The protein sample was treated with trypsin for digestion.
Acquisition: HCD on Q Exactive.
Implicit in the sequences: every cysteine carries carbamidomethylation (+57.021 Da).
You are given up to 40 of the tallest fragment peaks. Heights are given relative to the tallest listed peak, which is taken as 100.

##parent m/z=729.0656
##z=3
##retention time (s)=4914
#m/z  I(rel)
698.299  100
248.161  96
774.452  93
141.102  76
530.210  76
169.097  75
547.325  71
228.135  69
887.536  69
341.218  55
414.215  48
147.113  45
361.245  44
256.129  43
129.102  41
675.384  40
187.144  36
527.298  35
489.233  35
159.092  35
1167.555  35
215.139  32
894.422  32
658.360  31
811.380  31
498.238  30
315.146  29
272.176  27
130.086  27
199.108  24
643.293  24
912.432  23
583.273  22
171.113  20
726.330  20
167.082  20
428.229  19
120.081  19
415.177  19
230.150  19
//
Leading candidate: PAPTSEDLTTATLIVQWITK
Confidence in the match: 99%
Chemical formula: C99H161N23O32 | Theoretical neutral mass: 2184.1678 Da | Intensity explained: 87% | Cleavages seen: 12 of 19 | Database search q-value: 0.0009 | Precursor neutral mass: 2184.175 Da | Order not shown by the fragments: P1-A2, P3-E6, T10-L13
Matched peaks: y1-H2O+ at 129.10, y1-NH3+ at 130.09, a2+ at 141.10, y1+ at 147.11, W immonium at 159.09, b2+ at 169.10, int PT-CO at 171.11, int LT-CO at 187.14, int PT at 199.11, int LT at 215.14, int VQ at 228.14, y2-H2O+ at 230.15, y2+ at 248.16, int QW at 315.15, int IVQ at 341.22, y3+ at 361.25, int VQW at 414.22, int QWI at 428.23, int IVQW at 527.30, int PTSED at 530.21, y4+ at 547.33, b6+ at 583.27, int PTSEDL at 643.29, y5-NH3+ at 658.36, y5+ at 675.38, b7+ at 698.30, y6+ at 774.45, b8+ at 811.38, y7+ at 887.54, b9-H2O+ at 894.42, b9+ at 912.43, b12-H2O+ at 1167.56